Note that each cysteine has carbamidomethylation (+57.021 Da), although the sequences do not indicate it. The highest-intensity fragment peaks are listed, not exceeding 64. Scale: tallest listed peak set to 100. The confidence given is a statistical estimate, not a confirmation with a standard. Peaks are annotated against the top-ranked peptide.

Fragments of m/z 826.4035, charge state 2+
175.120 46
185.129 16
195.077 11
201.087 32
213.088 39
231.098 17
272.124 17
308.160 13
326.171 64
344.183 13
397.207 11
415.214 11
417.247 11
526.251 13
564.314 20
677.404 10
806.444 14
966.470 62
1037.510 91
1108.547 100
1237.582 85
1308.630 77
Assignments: y1+ 175.12, int. LA 185.13, int. AE 201.09, b2-H2O+ 213.09, b2+ 231.10, int. AEA 272.12, b3-H2O+ 326.17, b3+ 344.18, b4-H2O+ 397.21, b4+ 415.21, y3+ 417.25, b5-H2O+ 526.25, y4+ 564.31, y5+ 677.40, y6+ 806.44, y7+ 966.47, y8+ 1037.51, y9+ 1108.55, y10+ 1237.58, y11+ 1308.63
Hits:
  ETLAEAACELFLER (99%)
Modifications: only the fixed ones; Chemical formula: C71H114N18O25S; Monoisotopic mass: 1650.7923 Da; Intensity explained: 97%; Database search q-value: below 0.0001; Observed mass: 1650.792 Da

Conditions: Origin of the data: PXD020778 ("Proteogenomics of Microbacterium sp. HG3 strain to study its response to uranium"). Taxonomy: Microbacterium sp. Experimental condition: strain: HG3. For digestion, trypsin was used. Source instrument: Q Exactive HF.